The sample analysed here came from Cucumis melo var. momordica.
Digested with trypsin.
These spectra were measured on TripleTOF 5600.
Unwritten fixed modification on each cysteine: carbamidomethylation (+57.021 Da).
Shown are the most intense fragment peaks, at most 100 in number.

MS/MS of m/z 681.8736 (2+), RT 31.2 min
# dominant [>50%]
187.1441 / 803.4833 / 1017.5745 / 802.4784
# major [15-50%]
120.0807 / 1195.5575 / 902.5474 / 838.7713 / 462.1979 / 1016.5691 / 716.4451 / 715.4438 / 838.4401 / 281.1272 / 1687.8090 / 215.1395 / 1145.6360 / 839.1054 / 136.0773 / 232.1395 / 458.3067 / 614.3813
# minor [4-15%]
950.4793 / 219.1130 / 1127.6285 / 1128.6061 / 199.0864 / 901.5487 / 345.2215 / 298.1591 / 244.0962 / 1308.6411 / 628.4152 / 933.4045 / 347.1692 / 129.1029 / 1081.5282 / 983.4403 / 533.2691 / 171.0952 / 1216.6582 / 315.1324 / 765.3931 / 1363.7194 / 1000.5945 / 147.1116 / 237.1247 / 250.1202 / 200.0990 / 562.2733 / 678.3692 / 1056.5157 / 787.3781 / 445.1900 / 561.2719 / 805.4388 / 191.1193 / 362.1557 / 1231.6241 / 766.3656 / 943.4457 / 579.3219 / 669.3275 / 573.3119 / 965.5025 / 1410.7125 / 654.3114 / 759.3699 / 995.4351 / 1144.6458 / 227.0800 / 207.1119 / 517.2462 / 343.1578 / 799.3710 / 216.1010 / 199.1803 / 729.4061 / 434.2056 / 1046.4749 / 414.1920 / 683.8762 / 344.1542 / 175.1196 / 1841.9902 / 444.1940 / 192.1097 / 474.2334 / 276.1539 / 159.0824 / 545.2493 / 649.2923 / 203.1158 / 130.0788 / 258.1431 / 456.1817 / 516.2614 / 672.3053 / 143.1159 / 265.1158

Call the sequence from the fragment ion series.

Precursor m/z 681.8736 at 2+ works out to 1361.733 Da neutral mass.

y series read C-terminus first; origin at water plus a proton (19.018):
y1 175.1196: +156.1018 = R
y2 232.1395: +57.0199 = G
y3 345.2215: +113.0820 = L/I
y4 458.3067: +113.0852 = L/I
y6 628.4152: +170.1085 = a gap that fits A + V, or G + L/I (order open)
y7 715.4438: +87.0286 = S
y8 802.4784: +87.0346 = S
y9 901.5487: +99.0703 = V
y10 1016.5691: +115.0204 = D
y11 1144.6458: +128.0767 = Q
Last y -> MH+ (whole peptide): 218.09 = a gap that fits A + F (order open)

With a proton (1.007) as the starting point, the b ladder from the N-terminus reads:
b2 219.1130: +218.1057 = a gap that fits A + F (order open)
b3 347.1692: +128.0562 = Q
b4 462.1979: +115.0287 = D
b5 561.2719: +99.0740 = V

What the steps support is (218.1057 Da)QDVSS(170.1085 Da)LLGR; they leave the rest open. L = Leu or Ile.

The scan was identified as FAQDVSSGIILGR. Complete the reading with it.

218.1057: FA, 218.106 by calculation
170.1085: GI, 170.106 by calculation
Peptide mass: 1361.730 Da (calculated).

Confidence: 99%
Fragment assignments: 120.0807 [imm(F)], 175.1196 [y1], 191.1193 [a2], 219.1130 [b2], 232.1395 [y2], 258.1431 [int(SGI)], 315.1324 [int(AQD)], 345.2215 [y3], 347.1692 [b3], 434.2056 [a4], 444.1940 [b4-H2O], 458.3067 [y4], 462.1979 [b4], 533.2691 [a5], 561.2719 [b5], 628.4152 [y6], 715.4438 [y7], 802.4784 [y8], 901.5487 [y9], 1016.5691 [y10], 1144.6458 [y11]